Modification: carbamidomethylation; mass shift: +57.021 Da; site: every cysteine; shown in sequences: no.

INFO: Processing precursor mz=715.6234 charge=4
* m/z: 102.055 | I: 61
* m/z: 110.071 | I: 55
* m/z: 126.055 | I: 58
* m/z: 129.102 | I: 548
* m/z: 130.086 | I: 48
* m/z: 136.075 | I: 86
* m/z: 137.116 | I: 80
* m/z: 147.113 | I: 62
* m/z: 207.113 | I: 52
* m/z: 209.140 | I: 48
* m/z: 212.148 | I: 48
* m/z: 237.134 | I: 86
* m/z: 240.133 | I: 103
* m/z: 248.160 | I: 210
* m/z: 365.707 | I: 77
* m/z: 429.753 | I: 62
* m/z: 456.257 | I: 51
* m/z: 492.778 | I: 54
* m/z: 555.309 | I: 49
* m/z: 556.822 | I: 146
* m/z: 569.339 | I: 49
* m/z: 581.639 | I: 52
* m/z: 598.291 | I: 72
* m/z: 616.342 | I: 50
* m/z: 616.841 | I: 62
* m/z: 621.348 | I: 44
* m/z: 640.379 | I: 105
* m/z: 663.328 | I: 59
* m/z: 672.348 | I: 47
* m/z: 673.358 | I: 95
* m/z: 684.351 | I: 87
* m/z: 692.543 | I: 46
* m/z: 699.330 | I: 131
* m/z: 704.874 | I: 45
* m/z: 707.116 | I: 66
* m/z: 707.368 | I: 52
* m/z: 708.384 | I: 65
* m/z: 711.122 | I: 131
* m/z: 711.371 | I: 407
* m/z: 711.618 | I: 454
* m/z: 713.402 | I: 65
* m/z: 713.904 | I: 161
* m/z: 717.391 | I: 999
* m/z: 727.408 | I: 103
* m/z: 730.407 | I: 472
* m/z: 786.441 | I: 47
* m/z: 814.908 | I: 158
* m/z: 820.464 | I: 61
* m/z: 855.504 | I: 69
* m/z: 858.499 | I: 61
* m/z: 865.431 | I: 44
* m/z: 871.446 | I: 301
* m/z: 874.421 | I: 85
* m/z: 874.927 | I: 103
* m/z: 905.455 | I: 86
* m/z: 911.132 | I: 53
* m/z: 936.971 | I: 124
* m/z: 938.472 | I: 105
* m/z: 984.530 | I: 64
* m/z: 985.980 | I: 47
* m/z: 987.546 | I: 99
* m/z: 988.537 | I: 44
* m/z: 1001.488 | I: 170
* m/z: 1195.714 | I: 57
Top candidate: VRAEIASKEKEEEELMEKPQKETK 0.99
Modifications: none; Calculated monoisotopic mass: 2858.4695 Da; Intensity explained: 60%; Protein: Protein Red (IK, Q13123); Position in protein: 174-197; Species: Homo sapiens; Precursor neutral mass: 2858.464 Da; Order not fixed by the main ion series: V1-E4, P19-E22
Annotated peaks: 129.102: y1-18 | 730.407: y6 | 711.618: precursor-17^4+ isotope | 711.371: precursor-17^4+ | 871.446: b15^2+ | 248.160: y2 | 1001.488: b17^2+ | 814.908: b14^2+ | 556.822: b10^2+ | 711.122: precursor-18^4+ | 936.971: b16^2+ | 640.379: b6 | 938.472: y15^2+ | 727.408: b7 | 874.927: y14^2+ isotope | 987.546: y8 | 874.421: y14^2+ | 365.707: y6^2+ | 855.504: b8 | 984.530: b9 | 429.753: y7^2+ | 616.841: y10^2+ isotope | 147.113: y1 | 102.055: Imm-E | 858.499: y7 | 492.778: b9^2+ | 456.257: b4 | 616.342: y10^2+ | 569.339: b5 | 130.086: y1-17 | 672.348: y11-17^2+ | 621.348: b11^2+

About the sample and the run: Derived from Homo sapiens. Sample conditions: extract: whole proteome; method: triplex SILAC (light/medium/heavy), basic reversed-phase fractionation, Q Exactive; silac mix: light lenalidomide 1 uM, medium lenalidomide 10 uM, heavy DMSO; fraction: 09. Proteolytic enzyme: trypsin. Fragmentation | HCD.